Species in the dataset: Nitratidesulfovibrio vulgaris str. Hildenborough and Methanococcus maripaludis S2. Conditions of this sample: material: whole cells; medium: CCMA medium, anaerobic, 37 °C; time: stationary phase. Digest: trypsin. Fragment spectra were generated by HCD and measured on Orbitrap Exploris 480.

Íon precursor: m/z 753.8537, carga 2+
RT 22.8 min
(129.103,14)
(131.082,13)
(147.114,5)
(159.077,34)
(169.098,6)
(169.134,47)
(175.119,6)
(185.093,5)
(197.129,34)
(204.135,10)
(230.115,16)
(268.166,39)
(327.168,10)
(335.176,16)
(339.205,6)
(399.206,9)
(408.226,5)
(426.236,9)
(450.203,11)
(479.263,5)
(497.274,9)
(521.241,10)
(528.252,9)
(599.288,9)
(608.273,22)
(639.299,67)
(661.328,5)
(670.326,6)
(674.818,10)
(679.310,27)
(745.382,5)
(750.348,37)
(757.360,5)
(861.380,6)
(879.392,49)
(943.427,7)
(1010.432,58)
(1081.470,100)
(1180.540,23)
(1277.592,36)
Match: SAAPVAMEAASADMGK
P(correct): 99%
Could also be: -
Mods: none
Precursor error: +4.9 ppm
Matched intensity: 96%
Bond coverage: 14 of 15
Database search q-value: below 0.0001
Source protein: DUF4139 domain-containing protein (DVU_0631, Q72EE7)
Species: Nitratidesulfovibrio vulgaris
Precursor neutral mass: 1505.693 Da
Residues the ladder does not order: S1-A2
Fragment matches:
y1-H2O	129.103
a2	131.082
y1	147.114
b2	159.077
internal AP	169.098
internal PV-CO	169.134
internal PV	197.129
y2	204.135
b3	230.115
internal APV	268.166
b4	327.168
y3	335.176
internal AAPV	339.205
internal PVAM	399.206
b5-H2O	408.226
b5	426.236
y4	450.203
b6-H2O	479.263
b6	497.274
y5	521.241
internal PVAME	528.252
internal PVAMEA	599.288
y6	608.273
y13^2+	639.299
y14^2+	674.818
y7	679.310
y8	750.348
b8	757.360
y9-H2O	861.380
y9	879.392
y10	1010.432
y11	1081.470
y12	1180.540
y13	1277.592